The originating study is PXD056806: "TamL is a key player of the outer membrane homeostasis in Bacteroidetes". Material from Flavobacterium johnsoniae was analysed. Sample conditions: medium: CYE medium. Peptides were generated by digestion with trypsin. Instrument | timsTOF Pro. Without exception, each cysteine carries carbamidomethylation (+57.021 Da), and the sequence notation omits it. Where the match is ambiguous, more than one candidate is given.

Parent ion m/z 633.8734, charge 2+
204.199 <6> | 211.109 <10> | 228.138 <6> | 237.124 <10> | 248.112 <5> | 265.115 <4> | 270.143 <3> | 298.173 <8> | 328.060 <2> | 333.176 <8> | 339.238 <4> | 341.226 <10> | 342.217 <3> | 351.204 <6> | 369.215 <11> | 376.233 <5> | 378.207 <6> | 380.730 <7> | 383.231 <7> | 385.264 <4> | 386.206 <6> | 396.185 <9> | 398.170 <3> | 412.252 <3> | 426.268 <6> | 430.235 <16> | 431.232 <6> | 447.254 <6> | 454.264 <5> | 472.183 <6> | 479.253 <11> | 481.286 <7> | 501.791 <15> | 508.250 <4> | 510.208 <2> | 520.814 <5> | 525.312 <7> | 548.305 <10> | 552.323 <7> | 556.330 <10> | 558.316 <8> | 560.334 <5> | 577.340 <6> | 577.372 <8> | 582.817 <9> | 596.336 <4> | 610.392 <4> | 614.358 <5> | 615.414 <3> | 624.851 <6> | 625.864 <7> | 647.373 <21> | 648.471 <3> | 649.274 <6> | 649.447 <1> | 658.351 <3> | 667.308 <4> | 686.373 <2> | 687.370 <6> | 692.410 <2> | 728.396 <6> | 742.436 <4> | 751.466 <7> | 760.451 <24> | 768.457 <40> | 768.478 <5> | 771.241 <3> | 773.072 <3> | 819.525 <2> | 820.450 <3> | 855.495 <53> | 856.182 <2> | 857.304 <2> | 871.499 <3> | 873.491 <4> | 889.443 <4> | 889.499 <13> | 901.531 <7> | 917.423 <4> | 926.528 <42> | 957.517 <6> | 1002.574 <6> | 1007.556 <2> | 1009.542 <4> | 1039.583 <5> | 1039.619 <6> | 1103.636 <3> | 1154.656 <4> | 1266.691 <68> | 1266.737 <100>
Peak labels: y3 (333.176) | y4 (430.235) | y5 (558.316) | y7 (768.457) | y8 (855.495) | y9 (926.528) | y10 (1039.619) | y11^2+ (577.340) | b2 (228.138) | b4 (412.252) | b6 (596.336) | b2-NH3 (211.109) | b5-H2O (481.286) | b7-NH3 (692.410) | precursor (1266.737) | int(SPL) (298.173) | int(PLK) (339.238) | int(LASP) (369.215) | int(SPLK) (426.268)
Peptide candidates:
* INLASPLKPGEK	0.99
Monoisotopic mass: 1265.7343 Da | Mass error: -1.6 ppm | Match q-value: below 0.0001